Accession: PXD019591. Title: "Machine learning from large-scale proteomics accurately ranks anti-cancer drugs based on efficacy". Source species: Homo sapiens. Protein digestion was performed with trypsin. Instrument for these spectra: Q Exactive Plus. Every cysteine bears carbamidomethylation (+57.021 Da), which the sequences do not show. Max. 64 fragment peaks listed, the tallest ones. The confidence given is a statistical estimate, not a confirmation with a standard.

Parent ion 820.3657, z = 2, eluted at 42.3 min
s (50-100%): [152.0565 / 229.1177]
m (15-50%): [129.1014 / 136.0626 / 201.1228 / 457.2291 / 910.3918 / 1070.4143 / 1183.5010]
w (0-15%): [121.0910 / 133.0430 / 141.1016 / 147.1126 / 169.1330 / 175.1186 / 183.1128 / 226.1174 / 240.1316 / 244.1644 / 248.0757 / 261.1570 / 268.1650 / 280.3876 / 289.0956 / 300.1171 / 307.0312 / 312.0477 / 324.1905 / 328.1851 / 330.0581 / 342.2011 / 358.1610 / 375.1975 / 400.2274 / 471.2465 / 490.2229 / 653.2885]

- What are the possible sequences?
  VEVEICGAEYDNNK [99%]

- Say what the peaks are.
  147.1126 -> y1 +K, 261.1570 -> y2 +N, 375.1975 -> y3 +N, 490.2229 -> y4 +D, 653.2885 -> y5 +Y, 910.3918 -> y8 +GAE, 1070.4143 -> y9 +C, 1183.5010 -> y10 +I, 229.1177 -> b2 +VE, 328.1851 -> b3 +V, 457.2291 -> b4 +E, 129.1014 -> y1-H2O, 201.1228 -> a2, 289.0956 -> int. CGA, 324.1905 -> int. VEI-H2O, 342.2011 -> int. VEI, 358.1610 -> int. EVE, 471.2465 -> int. EVEI, 133.0430 -> immonium C(cam)

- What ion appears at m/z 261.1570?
  The peak at m/z 261.1570 belongs to y2, i.e. the last 2 residues (NK), charge 1+.

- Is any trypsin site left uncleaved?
  No missed cleavages.